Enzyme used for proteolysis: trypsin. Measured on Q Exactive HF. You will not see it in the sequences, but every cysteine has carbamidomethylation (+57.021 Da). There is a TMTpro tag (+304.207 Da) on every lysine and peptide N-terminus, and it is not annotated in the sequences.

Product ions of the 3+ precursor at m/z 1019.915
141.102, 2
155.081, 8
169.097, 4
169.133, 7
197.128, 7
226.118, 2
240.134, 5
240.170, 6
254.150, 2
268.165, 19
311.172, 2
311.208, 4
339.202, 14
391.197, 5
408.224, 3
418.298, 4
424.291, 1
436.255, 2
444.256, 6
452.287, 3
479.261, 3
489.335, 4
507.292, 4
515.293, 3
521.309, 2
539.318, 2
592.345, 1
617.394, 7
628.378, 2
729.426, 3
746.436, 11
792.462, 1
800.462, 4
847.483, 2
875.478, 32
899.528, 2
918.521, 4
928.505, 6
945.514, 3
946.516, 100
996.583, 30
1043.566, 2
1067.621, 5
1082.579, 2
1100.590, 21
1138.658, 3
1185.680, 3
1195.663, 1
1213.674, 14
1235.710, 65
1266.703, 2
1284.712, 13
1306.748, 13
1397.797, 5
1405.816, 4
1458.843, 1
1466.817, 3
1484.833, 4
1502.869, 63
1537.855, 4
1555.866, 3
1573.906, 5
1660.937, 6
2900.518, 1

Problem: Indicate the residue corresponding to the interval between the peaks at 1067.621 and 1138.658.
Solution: The step is 71.037; alanine (A) has residue mass 71.037 and matches it.

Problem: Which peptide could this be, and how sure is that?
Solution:
1. LAQEEAPGLALSAPVAPAAPVATLAPATR 0.99

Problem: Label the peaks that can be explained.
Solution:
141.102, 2 [internal-AP-CO]
155.081, 8 [internal-PG]
169.097, 4 [internal-AP]
169.133, 7 [internal-PV-CO]
197.128, 7 [internal-PV]
226.118, 2 [internal-APG]
240.134, 5 [internal-APA]
240.170, 6 [unassigned]
254.150, 2 [unassigned]
268.165, 19 [internal-PGL]
311.172, 2 [internal-APAA]
311.208, 4 [unassigned]
339.202, 14 [internal-APGL]
391.197, 5 [unassigned]
408.224, 3 [unassigned]
418.298, 4 [b1]
424.291, 1 [unassigned]
436.255, 2 [internal-PVAPA]
444.256, 6 [y4]
452.287, 3 [internal-PGLAL]
479.261, 3 [unassigned]
489.335, 4 [b2]
507.292, 4 [internal-PVAPAA]
515.293, 3 [y5]
521.309, 2 [unassigned]
539.318, 2 [internal-PGLALS]
592.345, 1 [unassigned]
617.394, 7 [b3]
628.378, 2 [y6]
729.426, 3 [y7]
746.436, 11 [b4]
792.462, 1 [unassigned]
800.462, 4 [y8]
847.483, 2 [a5]
875.478, 32 [b5]
899.528, 2 [y9]
918.521, 4 [a6]
928.505, 6 [b6-H2O]
945.514, 3 [unassigned]
946.516, 100 [b6]
996.583, 30 [y10]
1043.566, 2 [b7]
1067.621, 5 [y11]
1082.579, 2 [b8-H2O]
1100.590, 21 [b8]
1138.658, 3 [y12]
1185.680, 3 [a9]
1195.663, 1 [b9-H2O]
1213.674, 14 [b9]
1235.710, 65 [y13]
1266.703, 2 [b10-H2O]
1284.712, 13 [b10]
1306.748, 13 [y14]
1397.797, 5 [b11]
1405.816, 4 [y15]
1458.843, 1 [unassigned]
1466.817, 3 [b12-H2O]
1484.833, 4 [b12]
1502.869, 63 [y16]
1537.855, 4 [b13-H2O]
1555.866, 3 [b13]
1573.906, 5 [y17]
1660.937, 6 [y18]
2900.518, 1 [unassigned]

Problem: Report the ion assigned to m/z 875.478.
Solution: Identity of m/z 875.478: b5 - the first 5 residues (LAQEE), charge 1+.